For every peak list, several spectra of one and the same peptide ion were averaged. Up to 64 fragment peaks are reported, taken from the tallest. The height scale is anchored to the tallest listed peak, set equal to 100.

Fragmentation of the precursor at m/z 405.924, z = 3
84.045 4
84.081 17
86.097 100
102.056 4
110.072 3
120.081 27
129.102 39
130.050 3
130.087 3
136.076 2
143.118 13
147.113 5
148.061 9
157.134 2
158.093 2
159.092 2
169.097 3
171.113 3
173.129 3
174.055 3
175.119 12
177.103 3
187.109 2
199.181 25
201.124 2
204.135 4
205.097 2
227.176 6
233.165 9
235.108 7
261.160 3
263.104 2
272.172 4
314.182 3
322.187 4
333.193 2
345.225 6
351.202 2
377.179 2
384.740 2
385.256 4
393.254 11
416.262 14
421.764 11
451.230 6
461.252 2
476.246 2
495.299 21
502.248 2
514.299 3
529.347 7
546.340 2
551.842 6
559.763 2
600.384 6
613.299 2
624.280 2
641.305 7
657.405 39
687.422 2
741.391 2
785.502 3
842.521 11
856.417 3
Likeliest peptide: ILFGKGAIAGLR
Assignment confidence: very strong, 99%
Next best: none
Modifications: none; Elemental formula: C57H98N16O13; Theoretical neutral mass: 1214.7499 Da; Share of listed intensity explained: 71%; Bonds covered: 10 of 11; Organism: Escherichia coli
Peak assignments:
  84.081 imm. K-NH3
  86.097 imm. L/I
  120.081 imm. F
  143.118 int. GL-CO
  158.093 y1-NH3
  171.113 int. GL
  175.119 y1
  177.103 int. FG-CO
  199.181 a2
  205.097 int. FG
  227.176 b2
  233.165 int. LF-CO
  261.160 int. LF
  314.182 int. GKGA
  333.193 int. FGK
  345.225 y3
  384.740 y8-NH3++
  393.254 y8++
  416.262 y4
  421.764 y9++
  495.299 y10++
  529.347 y5
  551.842 y11++
  600.384 y6
  657.405 y7
  687.422 b7
  785.502 y8
  842.521 y9

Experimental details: The sample was prepared from Escherichia coli. Method used for fragmentation: HCD.